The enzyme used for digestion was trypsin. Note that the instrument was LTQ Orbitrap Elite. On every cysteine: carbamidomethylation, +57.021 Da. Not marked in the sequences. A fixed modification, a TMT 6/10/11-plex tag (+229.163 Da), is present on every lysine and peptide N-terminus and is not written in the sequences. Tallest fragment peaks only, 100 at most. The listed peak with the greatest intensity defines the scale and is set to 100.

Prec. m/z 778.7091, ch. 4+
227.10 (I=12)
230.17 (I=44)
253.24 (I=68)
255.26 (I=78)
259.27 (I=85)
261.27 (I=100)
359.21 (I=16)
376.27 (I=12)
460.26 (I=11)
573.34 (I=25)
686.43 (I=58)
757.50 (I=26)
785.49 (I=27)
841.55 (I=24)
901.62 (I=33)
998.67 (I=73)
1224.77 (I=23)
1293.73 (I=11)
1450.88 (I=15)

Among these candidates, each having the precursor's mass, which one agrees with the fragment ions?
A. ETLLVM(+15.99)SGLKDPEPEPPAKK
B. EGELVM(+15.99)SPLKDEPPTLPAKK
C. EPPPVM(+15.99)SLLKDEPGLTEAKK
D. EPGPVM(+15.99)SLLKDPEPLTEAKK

A (ETLLVM(+15.99)SGLKDPEPEPPAKK). The counts of b and y ions that match are 10 for A, 3 for B, 2 for C and 2 for D.

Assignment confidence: 99%
Ion assignments: 376.27 = y1, 901.62 = y4, 998.67 = y5, 1224.77 = y7, 1450.88 = y9, 359.21 = b1, 460.26 = b2, 573.34 = b3, 686.43 = b4, 785.49 = b5, 757.50 = a5, 230.17 = whole tag